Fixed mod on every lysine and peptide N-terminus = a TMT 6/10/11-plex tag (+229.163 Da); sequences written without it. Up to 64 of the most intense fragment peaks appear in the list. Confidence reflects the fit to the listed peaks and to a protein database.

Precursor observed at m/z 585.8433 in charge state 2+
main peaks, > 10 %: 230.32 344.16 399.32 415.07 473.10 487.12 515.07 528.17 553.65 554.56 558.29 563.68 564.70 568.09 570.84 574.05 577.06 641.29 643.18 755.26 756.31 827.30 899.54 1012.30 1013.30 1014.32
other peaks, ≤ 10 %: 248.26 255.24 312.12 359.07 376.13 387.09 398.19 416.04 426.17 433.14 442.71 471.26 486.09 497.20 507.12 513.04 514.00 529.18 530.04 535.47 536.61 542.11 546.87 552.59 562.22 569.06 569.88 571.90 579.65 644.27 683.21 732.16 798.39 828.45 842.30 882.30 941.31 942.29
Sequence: NAIINSGPR (prob. 0.99)
Modified residues: only the fixed ones; Elemental formula: C47[13C]4H88N15[15N]O15; Cleavages seen: 6 of 8; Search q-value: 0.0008; Neutral mass: 1169.672 Da
Fragment ions: b1 344.16, a2 387.09, b2 415.07, y5-NH3 513.04, b3 528.17, b3 iso1 529.18, y5 530.04, precursor-H2O++ 577.06, b4 641.29, y6 643.18, y6 iso1 644.27, b5 755.26, y7 756.31, y8 827.30, y8 iso1 828.45, b6 842.30, b7-NH3 882.30

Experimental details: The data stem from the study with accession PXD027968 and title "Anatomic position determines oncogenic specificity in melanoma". The specimen is from Homo sapiens. Sample details: strain: WM3918; material: melanoma cells; genotype: CRKL overexpression; extract: anti-V5 immunoprecipitation; multiplexed groups: V5-tagged CRKL bait (6 replicates) and untagged CRKL control (5 replicates). The proteins were cleaved with trypsin. The fragmentation method was CID, and the measurements were made on Orbitrap Fusion Lumos. Fragment masses are of low resolution, good to about 0.5 m/z.